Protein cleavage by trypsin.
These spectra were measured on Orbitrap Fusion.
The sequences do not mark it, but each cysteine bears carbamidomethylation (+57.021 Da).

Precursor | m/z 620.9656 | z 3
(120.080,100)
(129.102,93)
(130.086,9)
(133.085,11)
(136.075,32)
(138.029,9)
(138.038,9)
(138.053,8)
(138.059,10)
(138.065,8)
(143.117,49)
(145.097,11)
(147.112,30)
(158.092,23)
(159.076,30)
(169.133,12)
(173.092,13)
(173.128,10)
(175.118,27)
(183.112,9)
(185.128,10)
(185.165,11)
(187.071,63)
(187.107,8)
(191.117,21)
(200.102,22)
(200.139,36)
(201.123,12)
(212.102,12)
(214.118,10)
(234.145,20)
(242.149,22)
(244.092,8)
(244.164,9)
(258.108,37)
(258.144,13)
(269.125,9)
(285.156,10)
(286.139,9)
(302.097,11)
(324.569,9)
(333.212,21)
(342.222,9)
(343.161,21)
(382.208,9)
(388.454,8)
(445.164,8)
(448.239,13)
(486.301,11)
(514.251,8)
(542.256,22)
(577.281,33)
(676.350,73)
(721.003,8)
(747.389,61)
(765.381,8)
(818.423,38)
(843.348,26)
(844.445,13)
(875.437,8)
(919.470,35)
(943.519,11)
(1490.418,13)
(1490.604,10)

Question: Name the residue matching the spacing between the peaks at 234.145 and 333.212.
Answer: The match is valine (V): gap 99.067, residue mass 99.068.

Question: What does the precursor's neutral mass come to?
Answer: 1859.875 Da, calculated as (m/z − 1.00728) × 3.

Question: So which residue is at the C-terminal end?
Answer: The residue is lysine (K).

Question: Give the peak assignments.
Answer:
129.10,y1-H2O
130.09,y1-NH3
147.11,y1
159.08,a2
187.07,b2
234.15,y2
242.15,int AAV
258.11,b3
285.16,int QGV
286.14,int VAD
302.10,int ADD
333.21,y3
343.16,int GVAD
448.24,y4
542.26,b6
577.28,y5
676.35,y6
747.39,y7
818.42,y8
843.35,b9
919.47,y9

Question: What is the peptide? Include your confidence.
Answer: DAAQGVADDVTAAVEDVSK, probability 99%

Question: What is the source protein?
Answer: Uncharacterized protein (LOC100125679, A0A3B6CBN7), residues 124 to 142 (other genes whose proteins hold it: 3).

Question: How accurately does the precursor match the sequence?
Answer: Theoretical m/z 620.9656; mass error +0.1 ppm.